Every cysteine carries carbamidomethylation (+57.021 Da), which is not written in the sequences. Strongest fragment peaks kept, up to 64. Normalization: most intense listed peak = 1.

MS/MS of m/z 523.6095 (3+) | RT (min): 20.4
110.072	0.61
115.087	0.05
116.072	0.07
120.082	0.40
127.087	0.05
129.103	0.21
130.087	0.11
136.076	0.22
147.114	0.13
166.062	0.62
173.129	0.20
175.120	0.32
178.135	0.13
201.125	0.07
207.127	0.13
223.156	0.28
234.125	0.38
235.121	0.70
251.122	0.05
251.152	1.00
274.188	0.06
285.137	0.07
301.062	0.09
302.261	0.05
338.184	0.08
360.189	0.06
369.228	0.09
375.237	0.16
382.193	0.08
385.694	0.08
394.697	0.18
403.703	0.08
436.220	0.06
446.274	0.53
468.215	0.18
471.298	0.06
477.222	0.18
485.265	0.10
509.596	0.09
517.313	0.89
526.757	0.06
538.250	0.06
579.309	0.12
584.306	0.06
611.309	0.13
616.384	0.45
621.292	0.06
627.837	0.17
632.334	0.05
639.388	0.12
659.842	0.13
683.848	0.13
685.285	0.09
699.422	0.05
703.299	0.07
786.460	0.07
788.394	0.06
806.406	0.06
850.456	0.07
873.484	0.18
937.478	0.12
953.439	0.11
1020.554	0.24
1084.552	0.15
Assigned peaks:
175.12 y1+ +R
274.19 y2+ +V
375.24 y3+ +T
446.27 y4+ +A
517.31 y5+ +A
616.38 y6+ +V
850.46 y8+ +SM(ox)
937.48 y9+ +S
1084.55 y10+ +F
611.31 y11++ +H
659.84 y12++ +P
251.15 b2+ +LH
485.27 b4+ +PH
632.33 b5+ +F
360.19 b6++ +S
806.41 b7+ +S
403.70 b7++
953.44 b8+ +M(ox)
477.22 b8++
526.76 b9++ +V
699.42 y7-CH4SO+
873.48 y9-CH4SO+
1020.55 y10-CH4SO+
579.31 y11-CH4SO++
627.84 y12-CH4SO++
788.39 b7-H2O+
394.70 b7-H2O++
468.22 b8-H2O++
223.16 a2+
173.13 int(TV-CO)
201.13 int(TV)
207.13 int(HP-CO)
235.12 int(HP)
285.14 int(HF)
382.19 int(PHF)
110.07 Imm-H
120.08 Imm-F
Peptide: LHPHFSSM(ox)VAATVR
Confidence: 99%
Theoretical neutral mass: 1567.7929 Da; Error: +8.7 ppm; Explained intensity: 72%; Cleavages seen: 12 of 13; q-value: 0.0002; Source protein: Hexokinase-3 (HK3, F6Z3G9); Position in protein: 874-887; Organism: Equus caballus

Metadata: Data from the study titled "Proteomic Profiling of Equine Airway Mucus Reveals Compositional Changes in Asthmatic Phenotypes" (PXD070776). The sample comes from Equus caballus. Sample details: material: airway mucus from bronchoalveolar lavage fluid; extract: Alcian Blue precipitated mucus pellet, FASP tryptic digest. The proteins underwent trypsin digestion. Instrument and fragmentation method: Q Exactive HF, HCD.